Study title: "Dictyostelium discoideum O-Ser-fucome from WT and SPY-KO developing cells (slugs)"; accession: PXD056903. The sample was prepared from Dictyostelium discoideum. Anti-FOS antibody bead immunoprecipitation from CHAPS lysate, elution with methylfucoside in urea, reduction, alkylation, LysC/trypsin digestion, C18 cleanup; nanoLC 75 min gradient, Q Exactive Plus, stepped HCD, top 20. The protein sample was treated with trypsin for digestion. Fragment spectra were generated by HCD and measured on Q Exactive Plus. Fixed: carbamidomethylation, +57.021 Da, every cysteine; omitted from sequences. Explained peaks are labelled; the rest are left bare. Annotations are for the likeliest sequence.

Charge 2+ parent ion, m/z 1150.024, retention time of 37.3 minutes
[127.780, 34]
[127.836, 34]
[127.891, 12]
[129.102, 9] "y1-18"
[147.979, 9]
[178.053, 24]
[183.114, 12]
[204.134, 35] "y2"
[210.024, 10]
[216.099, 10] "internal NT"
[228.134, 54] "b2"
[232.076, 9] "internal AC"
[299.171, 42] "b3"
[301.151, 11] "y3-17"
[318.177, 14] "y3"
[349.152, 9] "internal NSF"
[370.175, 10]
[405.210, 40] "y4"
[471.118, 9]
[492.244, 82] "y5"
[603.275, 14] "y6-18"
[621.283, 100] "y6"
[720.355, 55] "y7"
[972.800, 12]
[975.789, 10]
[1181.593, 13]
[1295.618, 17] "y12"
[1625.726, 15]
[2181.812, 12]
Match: LNACNTGCLNSFNIVESSNGK
Chance of being right: 99%
PTMs: only the fixed ones
Theoretical neutral mass: 2298.0369 Da
Explained intensity: 70%
Protein match: Ponticulin (ponA, P54660)
Protein positions: 45-65
Neutral mass: 2298.033 Da
Residues whose order the peaks leave open: L1-N2, C4-L9, N10-I14, G20-K21